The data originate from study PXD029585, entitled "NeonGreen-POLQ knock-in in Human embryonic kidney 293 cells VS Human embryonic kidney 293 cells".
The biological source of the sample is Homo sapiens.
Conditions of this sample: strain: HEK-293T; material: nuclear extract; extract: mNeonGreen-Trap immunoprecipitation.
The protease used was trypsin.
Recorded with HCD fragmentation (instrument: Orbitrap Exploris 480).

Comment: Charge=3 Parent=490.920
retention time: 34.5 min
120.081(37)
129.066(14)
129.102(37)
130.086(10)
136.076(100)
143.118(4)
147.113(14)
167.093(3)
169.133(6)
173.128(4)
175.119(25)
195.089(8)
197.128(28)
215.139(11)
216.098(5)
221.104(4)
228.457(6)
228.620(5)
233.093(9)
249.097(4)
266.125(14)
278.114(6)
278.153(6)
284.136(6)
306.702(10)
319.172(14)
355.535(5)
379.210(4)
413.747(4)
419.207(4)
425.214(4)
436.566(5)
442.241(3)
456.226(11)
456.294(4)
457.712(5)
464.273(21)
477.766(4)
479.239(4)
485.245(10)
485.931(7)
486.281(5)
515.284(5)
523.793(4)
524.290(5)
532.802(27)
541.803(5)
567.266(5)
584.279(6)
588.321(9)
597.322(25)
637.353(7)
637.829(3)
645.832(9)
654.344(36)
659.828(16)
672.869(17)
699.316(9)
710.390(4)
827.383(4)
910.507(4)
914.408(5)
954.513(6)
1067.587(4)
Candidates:
#1 YNEHTVDRAPLR (confidence 99%)
Mods: none | Elemental formula: C63H99N21O20 | Monoisotopic mass: 1469.7375 Da | Intensity explained: 45% | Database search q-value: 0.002 | Protein: RNA demethylase ALKBH5 (ALKBH5, Q6P6C2) | Taxon: Homo sapiens | Cleavage: one end was not made by the enzyme
Peak labels: {"175.12": "y1", "456.29": "y4", "306.70": "y5^2+", "413.75": "y7^2+", "464.27": "y8^2+", "532.80": "y9^2+", "355.54": "y9^3+", "597.32": "y10^2+", "654.34": "y11^2+", "436.57": "y11^3+", "278.11": "b2", "710.39": "y6-NH3", "910.51": "y8-NH3", "523.79": "y9-H2O^2+", "524.29": "y9-NH3^2+", "588.32": "y10-H2O^2+", "645.83": "y11-NH3^2+", "485.25": "p-NH3^3+", "442.24": "int. VDRA", "136.08": "imm Y"}